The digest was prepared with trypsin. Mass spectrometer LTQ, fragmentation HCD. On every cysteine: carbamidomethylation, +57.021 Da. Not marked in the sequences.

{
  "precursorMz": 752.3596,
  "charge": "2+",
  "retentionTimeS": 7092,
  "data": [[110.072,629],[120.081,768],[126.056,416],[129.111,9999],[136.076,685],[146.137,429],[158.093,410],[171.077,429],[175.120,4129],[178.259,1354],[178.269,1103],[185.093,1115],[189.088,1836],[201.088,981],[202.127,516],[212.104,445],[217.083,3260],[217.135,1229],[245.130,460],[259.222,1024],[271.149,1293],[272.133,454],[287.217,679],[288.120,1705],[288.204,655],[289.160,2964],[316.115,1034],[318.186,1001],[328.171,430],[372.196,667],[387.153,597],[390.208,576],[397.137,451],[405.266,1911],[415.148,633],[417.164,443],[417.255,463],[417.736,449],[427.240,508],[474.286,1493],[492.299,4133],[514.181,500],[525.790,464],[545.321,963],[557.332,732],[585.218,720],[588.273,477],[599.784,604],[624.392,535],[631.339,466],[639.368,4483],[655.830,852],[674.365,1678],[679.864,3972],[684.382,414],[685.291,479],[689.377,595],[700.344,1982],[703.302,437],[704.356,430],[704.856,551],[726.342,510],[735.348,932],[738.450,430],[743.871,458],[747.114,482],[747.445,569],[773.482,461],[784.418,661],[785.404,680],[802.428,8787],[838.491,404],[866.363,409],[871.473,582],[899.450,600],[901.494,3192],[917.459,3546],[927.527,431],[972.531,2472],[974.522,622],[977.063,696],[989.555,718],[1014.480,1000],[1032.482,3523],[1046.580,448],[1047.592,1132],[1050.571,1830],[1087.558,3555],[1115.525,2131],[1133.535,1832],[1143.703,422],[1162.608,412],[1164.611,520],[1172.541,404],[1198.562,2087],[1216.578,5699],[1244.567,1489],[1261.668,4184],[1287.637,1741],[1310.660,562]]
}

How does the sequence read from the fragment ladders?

Precursor m/z 752.3596, charge 2+, neutral mass 1502.705 Da.

The y series is read from the C-terminus and starts from water plus a proton (19.018):
y1 175.120: +156.102 = R
y2 288.204: +113.084 = L/I
y3 474.286: +186.082 = W
y4 545.321: +71.035 = A
y5 674.365: +129.044 = E
y6 802.428: +128.063 = Q
y7 901.494: +99.066 = V
y8 972.531: +71.037 = A
y9 1087.558: +115.027 = D
y11 1287.637: +200.079 = a gap, perhaps A + E
Gap between the last y ion and the whole peptide (MH+): 216.07 = a gap, perhaps D + T, or E + S

b ladder, starting at 1.007 for a proton, read from the N-terminus:
b2 217.083: +216.076 = a gap, perhaps D + T, or E + S
b3 288.120: +71.037 = A
b4 417.164: +129.044 = E

That gives (216.076 Da)AEDAVQEAWLR; these steps do not settle the rest. L stands for leucine or isoleucine, which have the same mass.

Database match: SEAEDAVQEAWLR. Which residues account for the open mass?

216.076: SE, 216.075 by calculation
Its calculated mass is 1502.700 Da, and the precursor gives 1502.705.

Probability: 99%
Fragment matches: 158.09 = y1-NH3 | 175.12 = y1 | 189.09 = a2 | 217.08 = b2 | 288.12 = b3 | 288.20 = y2 | 316.12 = internal AED | 387.15 = internal AEDA | 417.16 = b4 | 474.29 = y3 | 514.18 = b5-H2O | 545.32 = y4 | 585.22 = b6-H2O | 674.37 = y5 | 784.42 = y6-H2O | 785.40 = y6-NH3 | 802.43 = y6 | 901.49 = y7 | 972.53 = y8 | 1087.56 = y9 | 1287.64 = y11